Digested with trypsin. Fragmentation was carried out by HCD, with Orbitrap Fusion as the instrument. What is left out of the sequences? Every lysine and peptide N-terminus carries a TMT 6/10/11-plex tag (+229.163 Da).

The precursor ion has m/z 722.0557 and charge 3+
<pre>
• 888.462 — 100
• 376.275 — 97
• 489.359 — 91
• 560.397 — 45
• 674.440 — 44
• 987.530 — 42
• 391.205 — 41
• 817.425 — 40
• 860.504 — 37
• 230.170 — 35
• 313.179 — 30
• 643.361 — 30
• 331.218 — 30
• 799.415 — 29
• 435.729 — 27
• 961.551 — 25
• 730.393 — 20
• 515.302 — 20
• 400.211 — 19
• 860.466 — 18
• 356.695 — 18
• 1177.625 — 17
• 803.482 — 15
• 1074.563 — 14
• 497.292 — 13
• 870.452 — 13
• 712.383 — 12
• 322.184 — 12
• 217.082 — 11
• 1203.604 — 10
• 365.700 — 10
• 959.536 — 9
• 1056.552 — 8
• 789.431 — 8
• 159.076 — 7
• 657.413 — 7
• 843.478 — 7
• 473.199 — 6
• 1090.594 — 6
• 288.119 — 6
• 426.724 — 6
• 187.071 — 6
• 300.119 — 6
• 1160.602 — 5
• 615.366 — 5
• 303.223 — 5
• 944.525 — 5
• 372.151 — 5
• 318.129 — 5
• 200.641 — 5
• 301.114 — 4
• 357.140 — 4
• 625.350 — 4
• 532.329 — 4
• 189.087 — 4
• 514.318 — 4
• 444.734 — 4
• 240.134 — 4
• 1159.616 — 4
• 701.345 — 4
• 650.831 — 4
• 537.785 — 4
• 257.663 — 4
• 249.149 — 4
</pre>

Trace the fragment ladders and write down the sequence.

The 3+ precursor at m/z 722.0557 corresponds to a neutral mass of 2163.145 Da.

The y ions, taken from the C-terminus, build up from water plus a proton (19.018):
y1 376.275: +357.257 = K(+229.16)
y2 489.359: +113.084 = L/I
y3 560.397: +71.038 = A
y4 674.440: +114.043 = N
y5 803.482: +129.042 = E
y6 860.504: +57.022 = G
y7 961.551: +101.047 = T
y8 1090.594: +129.043 = E
y9 1177.625: +87.031 = S
Step from the final y ion to the whole peptide (MH+): 986.53 = a gap (residues unknown)

Series: b; read from: N-terminus; start: a proton (1.007):
b1 331.218: +330.211 = T with the terminal +229.16
b3 515.302: +184.084 = a gap, perhaps P + S
b4 643.361: +128.059 = Q
b5 730.393: +87.032 = S
b6 817.425: +87.032 = S
b7 888.462: +71.037 = A
b8 987.530: +99.068 = V
b9 1074.563: +87.033 = S
b10 1203.604: +129.041 = E

Sequence with mass gaps: T[gap 184.084]QSSAVSETGENALK. Leu and Ile weigh the same, so both are written L.

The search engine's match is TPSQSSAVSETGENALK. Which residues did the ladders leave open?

184.084 Da is PS, whose residues add up to 184.085.
Its calculated mass is 2163.142 Da, and the precursor gives 2163.145.

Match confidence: secure
Peak annotations: 159.08 = int. SA | 187.07 = int. GE | 189.09 = int. SE-CO | 217.08 = int. SE | 230.17 = tag ion | 288.12 = int. ETG | 300.12 = int. SET-H2O | 301.11 = int. GEN | 303.22 = a1 | 318.13 = int. SET | 331.22 = b1 | 372.15 = int. GENA | 376.28 = y1 | 489.36 = y2 | 497.29 = b3-H2O | 515.30 = b3 | 560.40 = y3 | 615.37 = a4 | 625.35 = b4-H2O | 643.36 = b4 | 657.41 = y4-NH3 | 674.44 = y4 | 712.38 = b5-H2O | 730.39 = b5 | 789.43 = a6 | 799.42 = b6-H2O | 803.48 = y5 | 817.43 = b6 | 843.48 = y6-NH3 | 860.47 = a7 | 860.50 = y6 | 870.45 = b7-H2O | 888.46 = b7 | 944.53 = y7-NH3 | 959.54 = a8 | 961.55 = y7 | 987.53 = b8 | 1056.55 = b9-H2O | 1074.56 = b9 | 1090.59 = y8 | 1159.62 = y9-H2O | 1160.60 = y9-NH3 | 1177.63 = y9 | 1203.60 = b10